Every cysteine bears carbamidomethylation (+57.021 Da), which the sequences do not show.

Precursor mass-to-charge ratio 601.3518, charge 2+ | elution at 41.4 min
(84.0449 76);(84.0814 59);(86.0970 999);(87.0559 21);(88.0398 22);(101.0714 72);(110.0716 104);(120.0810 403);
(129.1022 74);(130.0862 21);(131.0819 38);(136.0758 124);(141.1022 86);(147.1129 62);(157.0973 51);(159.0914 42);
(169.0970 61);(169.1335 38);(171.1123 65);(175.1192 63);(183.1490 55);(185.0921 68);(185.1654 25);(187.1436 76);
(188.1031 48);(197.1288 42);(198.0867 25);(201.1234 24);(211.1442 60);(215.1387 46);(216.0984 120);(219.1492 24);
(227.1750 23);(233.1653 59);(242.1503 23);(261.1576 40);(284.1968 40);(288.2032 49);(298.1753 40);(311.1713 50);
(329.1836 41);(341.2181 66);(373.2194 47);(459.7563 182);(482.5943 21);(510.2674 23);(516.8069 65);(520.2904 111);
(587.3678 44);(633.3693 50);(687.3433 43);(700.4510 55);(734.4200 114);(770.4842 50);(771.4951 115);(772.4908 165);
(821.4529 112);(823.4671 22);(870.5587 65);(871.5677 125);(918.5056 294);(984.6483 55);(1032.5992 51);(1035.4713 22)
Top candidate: LGLPSTLFTPR
Posterior probability: 99%
Mods: none; Bonds covered: 8 of 10; Protein match: Dual specificity mitogen-activated protein kinase kinase 7 (MAP2K7, O14733); Location: 75-85; Organism: Homo sapiens; Neutral mass: 1200.689 Da
Ions assigned:
(84.0449 76) (?);(84.0814 59) (?);(86.0970 999) (Imm-L/I);(87.0559 21) (?);(88.0398 22) (?);(101.0714 72) (?);(110.0716 104) (?);(120.0810 403) (Imm-F);
(129.1022 74) (?);(130.0862 21) (?);(131.0819 38) (?);(136.0758 124) (?);(141.1022 86) (?);(147.1129 62) (?);(157.0973 51) (internal PS-CO);(159.0914 42) (?);
(169.0970 61) (?);(169.1335 38) (?);(171.1123 65) (b2);(175.1192 63) (y1);(183.1490 55) (internal LP-CO);(185.0921 68) (internal PS);(185.1654 25) (?);(187.1436 76) (internal TL-CO);
(188.1031 48) (?);(197.1288 42) (internal TL-H2O);(198.0867 25) (?);(201.1234 24) (?);(211.1442 60) (internal LP);(215.1387 46) (internal TL);(216.0984 120) (?);(219.1492 24) (?);
(227.1750 23) (?);(233.1653 59) (internal LF-CO);(242.1503 23) (?);(261.1576 40) (internal LF);(284.1968 40) (b3);(288.2032 49) (?);(298.1753 40) (internal LPS);(311.1713 50) (?);
(329.1836 41) (?);(341.2181 66) (?);(373.2194 47) (y3);(459.7563 182) (y8++);(482.5943 21) (?);(510.2674 23) (?);(516.8069 65) (?);(520.2904 111) (y4);
(587.3678 44) (?);(633.3693 50) (y5);(687.3433 43) (?);(700.4510 55) (?);(734.4200 114) (y6);(770.4842 50) (?);(771.4951 115) (?);(772.4908 165) (?);
(821.4529 112) (y7);(823.4671 22) (?);(870.5587 65) (?);(871.5677 125) (?);(918.5056 294) (y8);(984.6483 55) (?);(1032.5992 51) (?);(1035.4713 22) (?)

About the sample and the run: The specimen is from Homo sapiens. Conditions of this sample: run type: fraction series; strain: Hep3B; material: cells; health: hepatocellular carcinoma; method: Q Exactive, data-dependent LC-MS/MS; fraction: fraction 20. Fragmentation was done with HCD.